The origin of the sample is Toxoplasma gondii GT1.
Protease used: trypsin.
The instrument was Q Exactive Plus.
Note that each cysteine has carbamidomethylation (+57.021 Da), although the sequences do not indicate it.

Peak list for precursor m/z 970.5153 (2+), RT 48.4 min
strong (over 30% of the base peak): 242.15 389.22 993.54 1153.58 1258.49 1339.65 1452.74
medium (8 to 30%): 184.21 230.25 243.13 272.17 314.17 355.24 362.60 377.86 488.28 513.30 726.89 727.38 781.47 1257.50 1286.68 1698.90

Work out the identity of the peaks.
[(272.17, "y2"), (781.47, "y7"), (993.54, "y9"), (1153.58, "y10"), (1339.65, "y11"), (1452.74, "y12"), (1698.90, "y14"), (242.15, "b2"), (389.22, "b3"), (488.28, "b4")]

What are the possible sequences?
IQFVLWCPDNAPVKPR
Assignment confidence: firm, 99%